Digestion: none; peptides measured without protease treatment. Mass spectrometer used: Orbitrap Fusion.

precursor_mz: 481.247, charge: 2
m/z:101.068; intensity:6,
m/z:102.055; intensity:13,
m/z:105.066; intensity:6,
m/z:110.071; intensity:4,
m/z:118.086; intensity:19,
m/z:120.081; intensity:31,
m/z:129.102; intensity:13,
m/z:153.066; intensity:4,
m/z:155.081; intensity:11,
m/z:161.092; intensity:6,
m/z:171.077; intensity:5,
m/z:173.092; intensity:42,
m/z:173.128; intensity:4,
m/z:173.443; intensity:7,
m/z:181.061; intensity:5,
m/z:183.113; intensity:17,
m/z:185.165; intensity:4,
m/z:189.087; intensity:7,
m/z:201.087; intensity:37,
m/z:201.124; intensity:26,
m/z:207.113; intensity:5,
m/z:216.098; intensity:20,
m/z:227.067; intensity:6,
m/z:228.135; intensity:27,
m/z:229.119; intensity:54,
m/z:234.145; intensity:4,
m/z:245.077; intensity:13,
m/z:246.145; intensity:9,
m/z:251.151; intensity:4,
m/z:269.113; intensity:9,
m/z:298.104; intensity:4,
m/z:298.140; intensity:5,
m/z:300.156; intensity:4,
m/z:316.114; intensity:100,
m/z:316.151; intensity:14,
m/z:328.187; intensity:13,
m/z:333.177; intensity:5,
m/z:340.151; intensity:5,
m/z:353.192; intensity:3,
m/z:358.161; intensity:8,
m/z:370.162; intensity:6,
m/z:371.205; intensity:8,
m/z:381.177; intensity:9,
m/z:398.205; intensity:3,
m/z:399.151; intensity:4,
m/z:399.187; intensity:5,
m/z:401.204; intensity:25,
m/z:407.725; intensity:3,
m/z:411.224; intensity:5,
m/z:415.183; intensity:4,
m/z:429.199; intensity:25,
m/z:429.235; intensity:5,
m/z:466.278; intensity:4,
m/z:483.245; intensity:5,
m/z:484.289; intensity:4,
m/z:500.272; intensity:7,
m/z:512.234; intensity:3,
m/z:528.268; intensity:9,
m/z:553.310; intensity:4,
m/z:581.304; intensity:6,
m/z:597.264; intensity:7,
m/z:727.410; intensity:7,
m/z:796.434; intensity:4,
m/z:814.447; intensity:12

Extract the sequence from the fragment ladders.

Precursor m/z 481.247 at 2+ works out to 960.479 Da neutral mass.

y series (read from the C-terminus; start 19.018, water plus a proton):
y1 118.086: +99.068 = V
y2 246.145: +128.059 = Q
y3 333.177: +87.032 = S
Beyond the last y ion, up to the whole peptide (MH+): 628.31 = an unread stretch

b series, read from the N-terminus, starting from a proton (1.007):
b2 201.087: +200.080 = a gap (could be A + E, or C + P, in either order)
b3 316.114: +115.027 = D
b4 429.199: +113.085 = L/I
b5 528.268: +99.069 = V

Between the cleavages of b 528.268 and y 333.177, by the precursor mass: 101.05 = T

These singly charged ions give only part of the sequence: [gap 200.080]DLVTSQV. Mass does not tell L from I, so L stands for either.

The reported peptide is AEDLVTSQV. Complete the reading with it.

200.080: AE, 200.080 by calculation
Peptide mass: 960.476 Da (calculated).

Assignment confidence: very strong, 99%
What each peak is: 316.114 = b3 | 229.119 = y2-NH3 | 173.092 = a2 | 201.087 = b2 | 228.135 = y2-H2O | 201.124 = internal-VT | 401.204 = a4 | 429.199 = b4 | 216.098 = internal-SQ | 118.086 = y1 | 183.113 = internal-VT-H2O | 316.151 = y3-NH3 | 102.055 = immonium E | 328.187 = internal-DLV | 245.077 = internal-ED | 246.145 = y2 | 528.268 = b5 | 358.161 = internal-EDL | 500.272 = a5 | 189.087 = internal-TS | 161.092 = internal-TS-CO | 227.067 = internal-ED-H2O | 333.177 = y3 | 429.235 = internal-DLVT | 340.151 = internal-EDL-H2O | 171.077 = internal-TS-H2O | 173.128 = internal-VT-CO | 298.104 = b3-H2O